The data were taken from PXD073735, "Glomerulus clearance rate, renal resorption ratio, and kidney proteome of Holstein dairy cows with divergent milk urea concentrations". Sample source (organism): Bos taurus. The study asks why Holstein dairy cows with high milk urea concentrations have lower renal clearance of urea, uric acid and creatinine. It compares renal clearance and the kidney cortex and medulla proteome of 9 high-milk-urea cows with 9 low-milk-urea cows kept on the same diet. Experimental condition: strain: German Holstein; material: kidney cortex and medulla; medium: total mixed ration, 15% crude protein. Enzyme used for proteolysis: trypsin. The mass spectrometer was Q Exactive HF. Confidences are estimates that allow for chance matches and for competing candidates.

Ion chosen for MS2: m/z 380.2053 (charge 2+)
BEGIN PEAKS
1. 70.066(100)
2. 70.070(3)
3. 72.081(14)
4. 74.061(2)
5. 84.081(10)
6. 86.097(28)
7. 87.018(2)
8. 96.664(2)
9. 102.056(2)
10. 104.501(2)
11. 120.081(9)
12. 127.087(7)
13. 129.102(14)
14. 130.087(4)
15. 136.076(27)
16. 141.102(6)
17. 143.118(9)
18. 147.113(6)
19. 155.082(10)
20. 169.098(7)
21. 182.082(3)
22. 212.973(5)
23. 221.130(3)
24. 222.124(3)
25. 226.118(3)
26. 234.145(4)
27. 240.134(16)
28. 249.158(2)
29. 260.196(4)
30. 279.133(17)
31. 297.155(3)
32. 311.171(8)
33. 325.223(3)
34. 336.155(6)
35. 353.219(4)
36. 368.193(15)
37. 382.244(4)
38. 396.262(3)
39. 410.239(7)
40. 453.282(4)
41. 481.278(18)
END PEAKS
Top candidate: APAAIGPY (secure, 98%)
Calculated mass: 758.3963 Da
Precursor error: -0.3 ppm
Matched intensity: 68%
Source protein: 2-iminobutanoate/2-iminopropanoate deaminase (RIDA, Q3T114)
Residues: 14-21
Organism: Bos taurus
Peptide ends: one end was not made by the enzyme
Residues whose order the peaks leave open: A1-P2
What each peak is: immonium P 70.07; immonium L/I 86.10; internal GP-CO 127.09; immonium Y 136.08; a2 141.10; internal GP 155.08; b2 169.10; y1 182.08; b3-H2O 222.12; b3 240.13; y2 279.13; b4 311.17; y3 336.16; internal PAAI 353.22; internal PAAIG 410.24; a6 453.28; b6 481.28